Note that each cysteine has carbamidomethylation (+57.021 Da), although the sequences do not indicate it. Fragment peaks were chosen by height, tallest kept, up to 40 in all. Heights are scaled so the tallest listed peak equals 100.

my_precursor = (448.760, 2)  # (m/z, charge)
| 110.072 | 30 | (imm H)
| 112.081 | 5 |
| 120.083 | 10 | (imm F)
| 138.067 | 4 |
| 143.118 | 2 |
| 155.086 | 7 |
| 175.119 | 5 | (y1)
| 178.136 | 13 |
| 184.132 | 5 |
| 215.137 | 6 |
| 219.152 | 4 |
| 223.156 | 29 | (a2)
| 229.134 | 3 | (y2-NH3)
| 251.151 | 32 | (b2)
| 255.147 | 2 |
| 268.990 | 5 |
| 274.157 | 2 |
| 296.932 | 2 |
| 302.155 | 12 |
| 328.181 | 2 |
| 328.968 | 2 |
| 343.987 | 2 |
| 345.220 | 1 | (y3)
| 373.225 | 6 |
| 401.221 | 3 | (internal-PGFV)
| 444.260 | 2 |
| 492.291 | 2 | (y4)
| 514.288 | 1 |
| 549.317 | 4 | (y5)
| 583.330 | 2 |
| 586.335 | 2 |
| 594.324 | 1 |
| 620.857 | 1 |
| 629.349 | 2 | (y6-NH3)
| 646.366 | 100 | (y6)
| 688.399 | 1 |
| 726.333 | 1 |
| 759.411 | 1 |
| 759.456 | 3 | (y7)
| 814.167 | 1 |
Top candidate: HLPGFVAR (very high)
Modified residues: none | Intensity explained: 70% | Precursor neutral mass: 895.505 Da | Order not shown by the fragments: V6-A7

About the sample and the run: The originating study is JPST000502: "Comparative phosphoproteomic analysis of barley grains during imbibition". Recorded for this sample: organism: Hordeum vulgare; strain: Golden Promise; material: embryo; extract: phosphopeptide enrichment (HAMMOC, titania). The peptides come from proteins digested with trypsin. Instrument used: TripleTOF 5600.